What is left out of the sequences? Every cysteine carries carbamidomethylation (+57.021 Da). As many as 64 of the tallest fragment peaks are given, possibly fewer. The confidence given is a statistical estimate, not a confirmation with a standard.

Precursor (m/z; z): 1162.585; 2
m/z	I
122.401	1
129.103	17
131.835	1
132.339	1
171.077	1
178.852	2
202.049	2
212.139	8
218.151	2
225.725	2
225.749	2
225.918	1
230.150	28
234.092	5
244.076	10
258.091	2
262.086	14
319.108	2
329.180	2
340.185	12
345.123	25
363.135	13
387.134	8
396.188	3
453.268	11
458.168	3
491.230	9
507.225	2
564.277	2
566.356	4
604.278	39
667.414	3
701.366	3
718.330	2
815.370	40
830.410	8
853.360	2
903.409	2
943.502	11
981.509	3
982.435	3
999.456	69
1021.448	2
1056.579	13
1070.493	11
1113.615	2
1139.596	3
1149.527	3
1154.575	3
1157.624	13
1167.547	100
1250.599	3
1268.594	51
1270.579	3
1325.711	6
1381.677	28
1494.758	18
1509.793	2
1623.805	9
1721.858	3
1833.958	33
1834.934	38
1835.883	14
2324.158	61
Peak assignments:
129.103  y1-H2O
212.139  internal TK-H2O
218.151  y2
230.150  internal TK
234.092  a2
244.076  b2-H2O
258.091  internal PC
262.086  b2
329.180  y3-H2O
340.185  internal PIE
345.123  b3-H2O
363.135  b3
387.134  internal PCE
396.188  internal PSPN
453.268  internal PIEI
458.168  internal PCEA
491.230  b4
507.225  y4
564.277  internal PAPSPN
566.356  internal PIEII
604.278  y5
701.366  b6
815.370  y7
830.410  b7
943.502  b8
982.435  y9-NH3
999.456  y9
1056.579  b9
1070.493  y10
1149.527  y11-H2O
1157.624  b10
1167.547  y11
1250.599  y12-H2O
1268.594  y12
1325.711  b12
1381.677  y13
1494.758  y14
1509.793  b14
1623.805  y15
1833.958  y17
2324.158  precursor
Best candidate: CTTKPIEIITPAPSPNPCEAK
Reliability: near certain
Competing matches: none close
PTMs: only the fixed ones
Share of listed intensity explained: 88%
Bond coverage: 14 of 20
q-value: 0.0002
Protein's organism: Trichoplusia ni
Observed mass: 2323.155 Da

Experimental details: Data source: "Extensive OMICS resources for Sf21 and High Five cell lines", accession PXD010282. The study covers Spodoptera frugiperda and Trichoplusia ni. Sample conditions: strain: High Five; material: cells; extract: tryptic peptides, high pH reversed-phase prefractionated; method: MaxQuant Andromeda peak list, HCD FTMS. Digestion: trypsin. Processing: isotope clusters collapsed and converted to charge 1; other peaks left as measured.